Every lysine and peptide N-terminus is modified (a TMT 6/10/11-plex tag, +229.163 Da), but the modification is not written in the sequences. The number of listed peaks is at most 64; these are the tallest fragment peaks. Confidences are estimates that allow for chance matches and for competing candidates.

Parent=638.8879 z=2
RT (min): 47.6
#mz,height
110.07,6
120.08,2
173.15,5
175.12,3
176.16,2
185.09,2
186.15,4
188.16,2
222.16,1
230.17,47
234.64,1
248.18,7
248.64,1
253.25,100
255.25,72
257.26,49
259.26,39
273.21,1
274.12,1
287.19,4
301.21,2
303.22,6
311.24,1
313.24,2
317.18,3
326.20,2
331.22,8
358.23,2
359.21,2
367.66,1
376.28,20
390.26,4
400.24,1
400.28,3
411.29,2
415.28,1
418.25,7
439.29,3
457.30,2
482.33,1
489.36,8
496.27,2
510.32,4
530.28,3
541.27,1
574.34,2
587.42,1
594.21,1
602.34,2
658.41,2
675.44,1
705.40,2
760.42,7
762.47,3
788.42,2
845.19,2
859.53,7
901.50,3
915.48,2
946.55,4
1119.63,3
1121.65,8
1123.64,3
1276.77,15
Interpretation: TSPSWLK (0.99)
Monoisotopic mass: 1275.7593 Da; Precursor error: +1.5 ppm; Explained intensity: 29%; Bonds covered: 6 of 6; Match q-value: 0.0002; Taxon: Pisum sativum; Neutral mass: 1275.761 Da; Residues the ladder does not order: none
Peak labels: 230.17 is tag ion; 303.22 is a(1); 331.22 is b(1); 376.28 is y(1); 390.26 is a(2); 400.24 is b(2)-H2O; 418.25 is b(2); 489.36 is y(2); 574.34 is a(4); 602.34 is b(4); 658.41 is y(3)-NH3; 675.44 is y(3); 760.42 is a(5); 762.47 is y(4); 788.42 is b(5); 859.53 is y(5); 901.50 is b(6); 946.55 is y(6); 1276.77 is parent

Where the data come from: This one is from Lathyrus oleraceus subsp. oleraceus. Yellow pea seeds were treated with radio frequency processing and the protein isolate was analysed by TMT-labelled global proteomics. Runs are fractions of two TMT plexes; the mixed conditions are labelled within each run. Conditions of this sample: material: seed protein isolate. Digest: trypsin. Acquisition instrument: Q Exactive.